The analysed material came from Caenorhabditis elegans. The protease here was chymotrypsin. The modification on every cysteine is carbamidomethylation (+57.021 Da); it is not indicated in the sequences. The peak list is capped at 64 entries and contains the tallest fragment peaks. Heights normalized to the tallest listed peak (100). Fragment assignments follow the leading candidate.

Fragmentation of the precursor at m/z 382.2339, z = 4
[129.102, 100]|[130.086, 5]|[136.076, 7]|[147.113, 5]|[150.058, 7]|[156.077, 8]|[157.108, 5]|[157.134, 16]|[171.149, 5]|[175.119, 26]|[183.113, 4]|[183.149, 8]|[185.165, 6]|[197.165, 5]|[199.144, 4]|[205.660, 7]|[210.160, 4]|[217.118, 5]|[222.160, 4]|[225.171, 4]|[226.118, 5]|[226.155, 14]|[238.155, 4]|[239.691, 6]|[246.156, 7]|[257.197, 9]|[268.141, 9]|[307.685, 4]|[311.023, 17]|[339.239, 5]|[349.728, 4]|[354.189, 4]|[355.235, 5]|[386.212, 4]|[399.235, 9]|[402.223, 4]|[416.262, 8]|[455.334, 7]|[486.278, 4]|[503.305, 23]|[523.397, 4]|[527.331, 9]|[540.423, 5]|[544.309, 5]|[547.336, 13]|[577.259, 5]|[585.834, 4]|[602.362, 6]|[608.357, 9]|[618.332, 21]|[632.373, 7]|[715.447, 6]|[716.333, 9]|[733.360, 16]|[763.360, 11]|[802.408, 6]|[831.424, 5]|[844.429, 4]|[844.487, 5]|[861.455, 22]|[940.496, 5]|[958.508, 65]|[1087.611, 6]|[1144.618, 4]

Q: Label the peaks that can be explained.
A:
mz,ion
175.12,y1 +R
503.31,y4 +ATR
618.33,y5 +D
733.36,y6 +D
861.46,y7 +K
958.51,y8 +P
585.83,y10++ +VI
257.20,b2 +KK
129.10,b2++
455.33,b4 +VV
157.11,y1-H2O
486.28,y4-NH3
716.33,y6-NH3
844.43,y7-NH3
940.50,y8-H2O
339.24,b3-NH3
171.15,int. VV-CO
199.14,int. VV
226.16,int. PK

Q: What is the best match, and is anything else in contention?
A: KKVVIPKDDATRR, probability 99%

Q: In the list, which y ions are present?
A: y1, y4, y5, y6, y7, y8 and y10.

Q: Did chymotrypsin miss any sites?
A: It has none.

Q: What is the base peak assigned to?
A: That peak, m/z 129.102, is b2++: the first 2 residues (KK), charge 2+.